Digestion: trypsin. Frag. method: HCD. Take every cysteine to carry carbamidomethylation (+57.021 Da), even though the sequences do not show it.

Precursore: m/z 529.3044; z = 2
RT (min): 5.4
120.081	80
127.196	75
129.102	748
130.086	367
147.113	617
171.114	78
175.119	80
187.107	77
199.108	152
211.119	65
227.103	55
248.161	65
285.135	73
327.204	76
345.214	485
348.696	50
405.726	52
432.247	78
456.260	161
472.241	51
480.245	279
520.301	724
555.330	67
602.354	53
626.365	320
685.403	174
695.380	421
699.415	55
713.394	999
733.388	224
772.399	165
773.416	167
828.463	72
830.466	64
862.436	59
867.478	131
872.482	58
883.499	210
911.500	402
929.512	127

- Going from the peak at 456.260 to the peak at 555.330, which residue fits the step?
  It works out to 99.070, which fits valine (V) (residue mass 99.068).

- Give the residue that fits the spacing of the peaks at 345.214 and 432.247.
  The interval measures 87.033 and matches serine (S), residue mass 87.032.

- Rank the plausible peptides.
  ARVEVASPTK
Probability: 0.99

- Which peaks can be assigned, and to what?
  129.102 is y1-H2O | 130.086 is y1-NH3 | 147.113 is y1 | 171.114 is int(VA) | 199.108 is int(PT) | 211.119 is b2-NH3 | 248.161 is y2 | 327.204 is y3-H2O | 345.214 is y3 | 405.726 is b8++ | 432.247 is y4 | 456.260 is b4 | 520.301 is parent-H2O++ | 555.330 is b5 | 602.354 is y6 | 626.365 is b6 | 685.403 is a7 | 695.380 is b7-H2O | 713.394 is b7 | 830.466 is y8 | 883.499 is a9 | 911.500 is b9

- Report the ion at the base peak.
  Assignment for m/z 713.394: b7, i.e. the first 7 residues (ARVEVAS), charge 1+.

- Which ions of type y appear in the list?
  y1, y2, y3, y4, y6 and y8.

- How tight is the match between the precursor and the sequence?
  Error +1.4 ppm vs. calculated m/z 529.3037.